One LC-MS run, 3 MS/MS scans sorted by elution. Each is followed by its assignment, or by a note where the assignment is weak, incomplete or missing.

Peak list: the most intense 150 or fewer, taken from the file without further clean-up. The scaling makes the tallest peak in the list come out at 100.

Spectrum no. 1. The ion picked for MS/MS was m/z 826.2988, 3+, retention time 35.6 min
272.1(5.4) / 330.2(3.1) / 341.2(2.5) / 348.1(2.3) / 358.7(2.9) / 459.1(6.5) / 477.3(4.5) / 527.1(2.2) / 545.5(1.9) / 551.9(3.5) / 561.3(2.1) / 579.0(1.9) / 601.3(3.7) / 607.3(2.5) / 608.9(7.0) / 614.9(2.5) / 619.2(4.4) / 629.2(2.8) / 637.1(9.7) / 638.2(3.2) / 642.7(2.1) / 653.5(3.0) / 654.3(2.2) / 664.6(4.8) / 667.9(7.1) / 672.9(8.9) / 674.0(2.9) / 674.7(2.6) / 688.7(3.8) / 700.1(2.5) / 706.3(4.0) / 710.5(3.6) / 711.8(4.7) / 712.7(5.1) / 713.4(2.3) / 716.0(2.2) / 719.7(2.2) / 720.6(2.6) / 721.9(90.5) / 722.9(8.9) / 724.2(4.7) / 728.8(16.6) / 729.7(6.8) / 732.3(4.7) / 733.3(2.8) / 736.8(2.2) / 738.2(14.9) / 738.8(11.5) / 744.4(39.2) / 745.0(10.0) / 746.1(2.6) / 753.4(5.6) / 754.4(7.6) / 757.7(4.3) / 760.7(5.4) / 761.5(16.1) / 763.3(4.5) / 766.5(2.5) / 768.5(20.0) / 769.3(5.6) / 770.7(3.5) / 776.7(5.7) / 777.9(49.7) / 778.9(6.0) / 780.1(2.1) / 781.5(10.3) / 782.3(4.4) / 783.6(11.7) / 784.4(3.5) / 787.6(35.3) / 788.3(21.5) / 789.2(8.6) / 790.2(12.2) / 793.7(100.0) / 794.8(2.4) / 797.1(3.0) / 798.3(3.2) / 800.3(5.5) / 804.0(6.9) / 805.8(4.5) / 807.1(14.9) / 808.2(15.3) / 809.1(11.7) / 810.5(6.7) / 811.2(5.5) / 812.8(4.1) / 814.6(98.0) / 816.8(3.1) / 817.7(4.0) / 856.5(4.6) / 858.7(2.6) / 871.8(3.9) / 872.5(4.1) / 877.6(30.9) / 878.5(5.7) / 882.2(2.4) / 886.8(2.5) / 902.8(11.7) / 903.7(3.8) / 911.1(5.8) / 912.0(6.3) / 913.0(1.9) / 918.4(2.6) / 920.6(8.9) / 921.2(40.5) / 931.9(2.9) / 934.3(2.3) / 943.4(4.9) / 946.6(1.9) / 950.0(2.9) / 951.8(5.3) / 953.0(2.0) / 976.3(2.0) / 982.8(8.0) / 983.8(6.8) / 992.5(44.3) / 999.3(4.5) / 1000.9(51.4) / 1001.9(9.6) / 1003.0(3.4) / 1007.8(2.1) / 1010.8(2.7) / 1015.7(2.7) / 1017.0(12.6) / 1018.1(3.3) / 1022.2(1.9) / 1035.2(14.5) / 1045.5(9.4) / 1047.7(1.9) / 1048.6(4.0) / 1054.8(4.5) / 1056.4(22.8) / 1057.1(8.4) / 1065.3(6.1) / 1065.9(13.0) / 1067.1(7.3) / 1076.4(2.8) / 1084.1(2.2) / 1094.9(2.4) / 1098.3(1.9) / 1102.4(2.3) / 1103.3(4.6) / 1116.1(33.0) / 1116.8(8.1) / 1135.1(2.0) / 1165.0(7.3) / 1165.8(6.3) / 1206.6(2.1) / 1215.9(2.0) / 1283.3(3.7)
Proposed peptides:
1. DMTEC[Carbamidomethyl]STPLPEDC[Carbamidomethyl]S[Phospho]PTHS[Phospho]PR - 65%
2. DMTEC[Carbamidomethyl]STPLPEDC[Carbamidomethyl]S[Phospho]PT[Phospho]HSPR - 30%
Source protein: A-kinase anchor protein 13 (Akap13, E9Q394)
Precursor neutral mass: 2475.875 Da
Matched peaks under the best match: 341.2: y3-H3PO4, 348.1: b3, 477.3: b4, 637.1: b5, 638.2: b5 M+1, 672.9: y11-H3PO4++, 721.9: y11++, 724.2: b6, 744.4: y18+++, 777.9: y13-H3PO4++ or y12++, 788.3: y19+++, 793.7: prec-H3PO4+++, 877.6: y14++, 902.8: b16-H3PO4++, 921.2: y15++, 1000.9: y16++, 1035.2: b9, 1056.4: y17-H2O++, 1116.1: y18++

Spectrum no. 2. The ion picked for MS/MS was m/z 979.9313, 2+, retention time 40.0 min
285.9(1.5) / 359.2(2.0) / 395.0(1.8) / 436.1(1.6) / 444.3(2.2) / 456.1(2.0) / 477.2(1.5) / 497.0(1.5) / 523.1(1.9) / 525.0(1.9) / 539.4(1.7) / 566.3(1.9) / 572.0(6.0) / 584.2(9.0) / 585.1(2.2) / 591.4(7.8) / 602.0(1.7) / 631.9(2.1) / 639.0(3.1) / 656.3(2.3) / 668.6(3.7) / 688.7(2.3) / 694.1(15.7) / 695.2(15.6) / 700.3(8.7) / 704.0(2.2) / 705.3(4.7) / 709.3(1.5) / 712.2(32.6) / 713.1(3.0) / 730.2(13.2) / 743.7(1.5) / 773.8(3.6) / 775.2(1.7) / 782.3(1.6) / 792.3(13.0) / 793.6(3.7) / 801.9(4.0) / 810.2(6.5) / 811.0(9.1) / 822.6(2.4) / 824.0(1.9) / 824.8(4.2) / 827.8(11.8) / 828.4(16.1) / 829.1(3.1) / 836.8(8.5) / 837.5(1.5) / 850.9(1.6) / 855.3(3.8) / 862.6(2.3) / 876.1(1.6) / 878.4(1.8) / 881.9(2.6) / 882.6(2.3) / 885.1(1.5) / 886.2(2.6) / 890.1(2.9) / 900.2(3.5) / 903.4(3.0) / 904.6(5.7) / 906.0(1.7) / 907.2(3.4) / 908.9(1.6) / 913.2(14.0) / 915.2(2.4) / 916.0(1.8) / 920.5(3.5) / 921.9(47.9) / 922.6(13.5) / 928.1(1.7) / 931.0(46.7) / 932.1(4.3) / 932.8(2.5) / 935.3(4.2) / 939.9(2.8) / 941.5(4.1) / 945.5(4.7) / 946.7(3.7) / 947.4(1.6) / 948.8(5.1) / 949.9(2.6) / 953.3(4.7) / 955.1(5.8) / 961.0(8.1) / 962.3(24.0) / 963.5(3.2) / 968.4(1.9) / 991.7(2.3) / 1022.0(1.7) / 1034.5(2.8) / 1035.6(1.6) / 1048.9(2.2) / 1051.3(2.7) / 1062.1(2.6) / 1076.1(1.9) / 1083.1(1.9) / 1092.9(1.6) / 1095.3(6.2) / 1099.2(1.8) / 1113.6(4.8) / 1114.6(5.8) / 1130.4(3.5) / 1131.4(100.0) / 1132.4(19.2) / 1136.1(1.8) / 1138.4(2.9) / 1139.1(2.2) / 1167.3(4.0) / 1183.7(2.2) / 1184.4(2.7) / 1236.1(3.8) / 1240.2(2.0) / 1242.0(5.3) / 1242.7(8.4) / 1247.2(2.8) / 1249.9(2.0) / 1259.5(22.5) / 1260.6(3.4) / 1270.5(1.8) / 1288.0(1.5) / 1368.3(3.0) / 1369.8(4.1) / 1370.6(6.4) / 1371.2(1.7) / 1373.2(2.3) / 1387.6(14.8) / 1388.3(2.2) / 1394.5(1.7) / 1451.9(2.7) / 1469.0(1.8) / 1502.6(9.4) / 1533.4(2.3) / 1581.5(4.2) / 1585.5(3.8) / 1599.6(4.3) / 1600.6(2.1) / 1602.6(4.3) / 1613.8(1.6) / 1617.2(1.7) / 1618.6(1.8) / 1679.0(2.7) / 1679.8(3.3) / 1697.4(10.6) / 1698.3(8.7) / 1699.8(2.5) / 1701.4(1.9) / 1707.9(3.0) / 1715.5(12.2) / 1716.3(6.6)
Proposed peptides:
1. TSS[Phospho]TDQQPNQSNFSLPK - 65%
2. TS[Phospho]STDQQPNQSNFSLPK - 15%
3. TSST[Phospho]DQQPNQSNFSLPK - 10%
Source protein: Rab11 family-interacting protein 1 (Rab11fip1, Q9D620)
Precursor neutral mass: 1957.848 Da
Matched peaks under the best match: 572.0: b5, 591.4: y5, 694.1: y12++, 700.3: b6, 705.3: y6, 730.2: b7-H3PO4, 792.3: y7, 810.2: b7-H2O, 811.0: b7-NH3, 836.8: y15-H3PO4++, 903.4: y8-NH3, 907.2: b8-H2O, 931.0: prec-H3PO4++, 1034.5: y9, 1035.6: y9 M+1, 1131.4: y10, 1132.4: y10 M+1, 1167.3: b10, 1259.5: y11, 1260.6: y11 M+1, 1270.5: b12-H3PO4, 1368.3: b12, 1370.6: y12-NH3, 1387.6: y12, 1502.6: y13, 1585.5: b14-NH3, 1602.6: b14, 1715.5: b15, 1716.3: b15 M+1

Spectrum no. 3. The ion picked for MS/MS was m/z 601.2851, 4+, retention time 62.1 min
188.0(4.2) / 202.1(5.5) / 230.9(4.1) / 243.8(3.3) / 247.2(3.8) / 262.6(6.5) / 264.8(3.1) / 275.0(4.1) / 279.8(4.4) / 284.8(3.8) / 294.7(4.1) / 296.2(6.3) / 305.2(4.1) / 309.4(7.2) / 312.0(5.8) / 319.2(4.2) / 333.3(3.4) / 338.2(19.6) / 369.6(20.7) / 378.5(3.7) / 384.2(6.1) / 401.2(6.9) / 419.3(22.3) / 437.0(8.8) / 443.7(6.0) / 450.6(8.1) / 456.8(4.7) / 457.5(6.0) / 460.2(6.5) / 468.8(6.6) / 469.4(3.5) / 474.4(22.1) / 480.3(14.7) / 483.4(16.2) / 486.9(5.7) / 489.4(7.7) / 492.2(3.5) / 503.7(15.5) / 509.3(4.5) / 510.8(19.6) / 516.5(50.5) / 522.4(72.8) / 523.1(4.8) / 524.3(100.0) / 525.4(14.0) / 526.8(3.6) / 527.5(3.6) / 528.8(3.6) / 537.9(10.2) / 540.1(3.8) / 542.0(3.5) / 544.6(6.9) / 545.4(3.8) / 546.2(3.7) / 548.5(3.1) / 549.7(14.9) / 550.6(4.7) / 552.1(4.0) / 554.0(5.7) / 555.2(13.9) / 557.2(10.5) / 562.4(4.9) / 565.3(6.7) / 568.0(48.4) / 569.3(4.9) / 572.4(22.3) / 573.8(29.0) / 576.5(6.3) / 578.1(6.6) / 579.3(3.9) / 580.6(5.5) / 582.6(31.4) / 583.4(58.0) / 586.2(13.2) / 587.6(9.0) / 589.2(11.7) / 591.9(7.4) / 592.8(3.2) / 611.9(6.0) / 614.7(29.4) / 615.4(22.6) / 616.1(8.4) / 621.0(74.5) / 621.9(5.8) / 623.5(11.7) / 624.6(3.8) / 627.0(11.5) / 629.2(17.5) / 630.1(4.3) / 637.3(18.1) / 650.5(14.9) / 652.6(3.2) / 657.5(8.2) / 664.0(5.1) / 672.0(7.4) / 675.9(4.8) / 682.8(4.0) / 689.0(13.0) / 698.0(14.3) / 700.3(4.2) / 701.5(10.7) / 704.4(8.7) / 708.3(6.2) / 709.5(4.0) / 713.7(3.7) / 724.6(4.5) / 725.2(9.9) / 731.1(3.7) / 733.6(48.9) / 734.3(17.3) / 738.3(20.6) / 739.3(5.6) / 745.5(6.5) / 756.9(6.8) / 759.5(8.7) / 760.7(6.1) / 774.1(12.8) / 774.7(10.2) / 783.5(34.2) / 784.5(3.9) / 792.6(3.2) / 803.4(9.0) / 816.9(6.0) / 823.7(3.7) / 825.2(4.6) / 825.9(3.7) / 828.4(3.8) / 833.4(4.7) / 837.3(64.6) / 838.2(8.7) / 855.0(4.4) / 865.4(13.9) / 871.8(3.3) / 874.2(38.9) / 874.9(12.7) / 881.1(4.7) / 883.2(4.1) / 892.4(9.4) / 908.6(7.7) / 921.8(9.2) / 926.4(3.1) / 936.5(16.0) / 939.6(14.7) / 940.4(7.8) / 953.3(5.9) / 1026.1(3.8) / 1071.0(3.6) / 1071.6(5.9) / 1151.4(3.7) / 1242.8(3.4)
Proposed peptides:
1. EYGS[Phospho]PLKAYT[Phospho]PVVVTLWYR - 85%
2. EYGS[Phospho]PLKAY[Phospho]TPVVVTLWYR - 5%
Matched intensity: 23%
Source protein: Cyclin-dependent kinase 11B (Cdk11b, P24788)
Precursor neutral mass: 2401.111 Da
Order not fixed by the main ion series: E1-Y2, G3-A8, T10-V12, Y18-R19
Matched peaks under the best match: 338.2: y2, 524.3: y3, 525.4: y3 M+1, 629.2: b6-H3PO4, 630.1: b6-H3PO4 M+1, 637.3: y4, 657.5: y10++, 704.4: y17+++, 733.6: b12++, 738.3: y5, 739.3: y5 M+1, 774.7: y12++ or b13-H2O++, 783.5: b13++, 828.4: b8-H3PO4, 837.3: y6, 838.2: y6 M+1, 926.4: b8, 936.5: y7

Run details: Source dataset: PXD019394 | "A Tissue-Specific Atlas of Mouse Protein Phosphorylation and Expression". Sampled organism(s): Mus musculus. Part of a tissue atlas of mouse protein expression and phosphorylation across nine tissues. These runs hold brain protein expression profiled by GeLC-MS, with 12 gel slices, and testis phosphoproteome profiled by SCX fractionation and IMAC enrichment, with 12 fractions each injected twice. The sample was digested using trypsin. Recorded with CID fragmentation (instrument: LTQ Orbitrap). Fragment masses are of low resolution, good to about 0.5 m/z.